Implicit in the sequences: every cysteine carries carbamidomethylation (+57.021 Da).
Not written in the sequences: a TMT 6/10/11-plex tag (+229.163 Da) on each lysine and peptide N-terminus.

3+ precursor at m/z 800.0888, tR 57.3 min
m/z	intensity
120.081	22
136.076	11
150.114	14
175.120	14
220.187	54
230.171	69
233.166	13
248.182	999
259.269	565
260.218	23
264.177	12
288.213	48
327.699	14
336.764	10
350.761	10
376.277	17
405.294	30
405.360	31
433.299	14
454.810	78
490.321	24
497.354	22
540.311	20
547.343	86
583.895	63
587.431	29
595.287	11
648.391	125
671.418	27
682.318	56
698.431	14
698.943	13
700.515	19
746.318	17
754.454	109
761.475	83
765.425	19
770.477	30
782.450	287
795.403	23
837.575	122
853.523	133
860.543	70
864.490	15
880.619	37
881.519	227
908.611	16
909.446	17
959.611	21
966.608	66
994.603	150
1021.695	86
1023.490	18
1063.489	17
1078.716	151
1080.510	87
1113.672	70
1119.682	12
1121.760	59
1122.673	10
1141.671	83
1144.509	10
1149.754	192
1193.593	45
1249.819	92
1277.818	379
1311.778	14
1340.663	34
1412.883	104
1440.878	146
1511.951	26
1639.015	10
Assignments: y1 +R at 175.120, y6 at 746.318, y10 at 1144.509, b4^2 at 327.699, b5 +Q at 782.450, b6 +V at 881.519, b7 +I at 994.603, b8 +F at 1141.671, b10 +IG at 1311.778, y5-CH4SO at 595.287, y6-CH4SO at 682.318, y7-CH4SO at 795.403, y8-CH4SO at 909.446, y9-CH4SO at 1023.490, y10-CH4SO at 1080.510, y11-CH4SO at 1193.593, y12-CH4SO at 1340.663, b3-NH3 at 540.311, b5-NH3 at 765.425, b6-NH3 at 864.490, a5 at 754.454, a6 at 853.523, a7 at 966.608, a8 at 1113.672, imm. F at 120.081, imm. Y at 136.076, whole tag at 230.171
Suggested sequence: RGNPQVIFIGNNISSSYM(+15.99)R
Reliability: 99%
Error: +0.8 ppm | Intensity explained: 29% | Backbone bonds with an ion: 9 of 18 | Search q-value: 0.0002 | Protein: Glucose-6-phosphate isomerase (pgi, P80860) | Observed mass: 2397.245 Da | Residues the ladder does not order: R1-P4, N11-I13, S14-M18

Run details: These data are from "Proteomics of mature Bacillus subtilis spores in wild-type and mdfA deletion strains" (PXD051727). The sample analysed here came from Bacillus subtilis PY79. The sample: strain: PY79; material: mature spores; extract: high pH reversed-phase peptide fraction; fraction: 8. The proteins were cleaved with trypsin. Acquisition was done on Orbitrap Fusion.